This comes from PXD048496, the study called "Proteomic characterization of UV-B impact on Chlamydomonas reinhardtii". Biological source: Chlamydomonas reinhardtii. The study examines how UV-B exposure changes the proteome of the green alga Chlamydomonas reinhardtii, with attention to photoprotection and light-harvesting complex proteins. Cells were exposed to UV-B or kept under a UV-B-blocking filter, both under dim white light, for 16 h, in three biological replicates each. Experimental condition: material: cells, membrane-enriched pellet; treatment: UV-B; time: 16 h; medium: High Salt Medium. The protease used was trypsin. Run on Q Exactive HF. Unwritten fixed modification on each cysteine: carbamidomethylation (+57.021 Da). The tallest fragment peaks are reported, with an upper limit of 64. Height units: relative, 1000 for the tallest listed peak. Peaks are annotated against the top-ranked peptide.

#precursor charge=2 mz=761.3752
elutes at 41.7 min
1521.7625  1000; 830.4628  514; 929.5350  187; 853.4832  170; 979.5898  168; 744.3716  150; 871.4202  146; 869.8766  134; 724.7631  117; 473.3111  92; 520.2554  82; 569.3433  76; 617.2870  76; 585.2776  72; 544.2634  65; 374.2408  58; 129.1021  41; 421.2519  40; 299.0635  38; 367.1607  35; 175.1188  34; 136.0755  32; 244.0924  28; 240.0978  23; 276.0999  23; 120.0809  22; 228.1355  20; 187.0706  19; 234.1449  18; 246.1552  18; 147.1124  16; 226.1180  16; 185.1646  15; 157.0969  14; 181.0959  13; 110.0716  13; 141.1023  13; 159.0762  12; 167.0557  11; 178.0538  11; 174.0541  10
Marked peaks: y1 +K at 147.1124, y4 +GAV at 374.2408, y5 +V at 473.3111, y8 +LED at 830.4628, y9 +V at 929.5350, b2 +GE at 187.0706, y1-H2O at 129.1021, a2 at 159.0762, internal-VGA at 228.1355, Imm-Y at 136.0755
Proposed peptide: GEQDYVLEDVGAVK
Confidence: 90%
Chemical formula: C66H104N16O25 | Theoretical neutral mass: 1520.7359 Da | Precursor error: -0.0 ppm | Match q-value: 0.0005 | Source protein: NusG-like N-terminal domain-containing protein (CHLRE_06g284550v5, A0A2K3DPV0) | Location: 394-407 | Precursor neutral mass: 1520.736 Da | Order taken from the database: G1-E2, Q3-Y5, L7-D9, G11-V13